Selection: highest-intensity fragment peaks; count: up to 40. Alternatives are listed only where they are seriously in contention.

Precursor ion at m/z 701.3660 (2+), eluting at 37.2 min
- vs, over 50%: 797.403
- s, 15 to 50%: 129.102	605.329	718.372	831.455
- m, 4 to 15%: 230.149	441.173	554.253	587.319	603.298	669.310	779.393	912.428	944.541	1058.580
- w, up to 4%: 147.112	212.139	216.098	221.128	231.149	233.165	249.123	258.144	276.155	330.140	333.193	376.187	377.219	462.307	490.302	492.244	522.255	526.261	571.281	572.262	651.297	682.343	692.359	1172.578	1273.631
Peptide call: KTFIDPPPTEEK (confidence 99%)
Modified residues: none
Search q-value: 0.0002
Order taken from the database: P8-E10
Identified fragments:
129.102 y1-H2O
147.112 y1
212.139 b2-H2O
221.128 TF-CO internal
230.149 b2
249.123 TF internal
258.144 y2-H2O
276.155 y2
376.187 FID internal
377.219 b3
462.307 a4
490.302 b4
522.255 PPPTE internal
587.319 b5-H2O
603.298 y5
605.329 b5
651.297 PPPTEE internal
682.343 y6-H2O
692.359 parent-H2O²⁺
779.393 y7-H2O
797.403 y7
912.428 y8
1172.578 y10
1273.631 y11

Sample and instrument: Organism: Arabidopsis thaliana. Experimental condition: genotype: DCS3 overexpression (HA tag); treatment: immunoprecipitation bait DCS3 (HA tag). Enzymatic digestion was performed using trypsin. The mass spectrometer used was Orbitrap Fusion, with HCD as the fragmentation method.